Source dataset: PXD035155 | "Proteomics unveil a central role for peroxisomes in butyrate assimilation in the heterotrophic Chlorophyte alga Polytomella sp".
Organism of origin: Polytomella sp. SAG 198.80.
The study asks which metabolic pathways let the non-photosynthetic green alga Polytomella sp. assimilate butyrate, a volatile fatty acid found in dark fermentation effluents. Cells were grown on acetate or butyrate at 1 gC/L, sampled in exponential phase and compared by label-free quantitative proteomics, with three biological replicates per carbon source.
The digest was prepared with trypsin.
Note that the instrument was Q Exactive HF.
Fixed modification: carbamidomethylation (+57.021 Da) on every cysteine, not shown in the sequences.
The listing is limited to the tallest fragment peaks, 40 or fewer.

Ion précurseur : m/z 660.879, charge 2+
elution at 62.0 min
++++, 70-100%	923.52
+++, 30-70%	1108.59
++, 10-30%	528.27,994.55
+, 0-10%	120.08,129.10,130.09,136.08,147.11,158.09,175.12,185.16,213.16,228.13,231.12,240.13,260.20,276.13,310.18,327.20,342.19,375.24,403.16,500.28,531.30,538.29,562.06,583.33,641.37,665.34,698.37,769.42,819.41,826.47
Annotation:
ion	m/z
y1 +R	175.12
y6	826.47
y7 +P	923.52
y8 +A	994.55
y9 +N	1108.59
b2 +VL	213.16
b3 +N	327.20
y1-NH3	158.09
b3-NH3	310.18
a2	185.16
int LN	228.13
imm(F)	120.08
Possible identities:
* VLNAPMLFFLR - confident
PTMs: none
Intensity explained: 73%
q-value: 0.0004
Neutral mass: 1319.743 Da